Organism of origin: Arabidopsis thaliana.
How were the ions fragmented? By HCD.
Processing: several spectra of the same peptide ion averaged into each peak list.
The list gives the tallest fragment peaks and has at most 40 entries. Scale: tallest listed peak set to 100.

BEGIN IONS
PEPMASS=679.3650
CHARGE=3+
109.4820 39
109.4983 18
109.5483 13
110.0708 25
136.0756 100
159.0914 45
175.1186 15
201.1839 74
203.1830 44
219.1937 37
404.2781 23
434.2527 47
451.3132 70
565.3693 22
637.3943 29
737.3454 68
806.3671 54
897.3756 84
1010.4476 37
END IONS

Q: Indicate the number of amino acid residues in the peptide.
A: Peptide length = 11 residues.

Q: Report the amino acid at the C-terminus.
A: It is lysine (K).

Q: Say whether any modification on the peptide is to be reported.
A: Yes, report an iTRAQ 8-plex tag on the N-terminus, carbamidomethylation on C5 and an iTRAQ 8-plex tag on K11.

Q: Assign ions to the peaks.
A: 451.3132 is y1, 637.3943 is y2, 434.2527 is b1, 737.3454 is b4, 897.3756 is b5, 1010.4476 is b6, 136.0756 is imm. Y, 159.0914 is imm. W

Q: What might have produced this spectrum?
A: (itraq8)-EGMDC(cam)ILLYWK(itraq8) 99%

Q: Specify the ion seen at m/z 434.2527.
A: At m/z 434.2527: b1, corresponding to the first residue (E), charge 1+.

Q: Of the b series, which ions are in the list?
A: b1, b4, b5 and b6.

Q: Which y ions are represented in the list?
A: y1 and y2.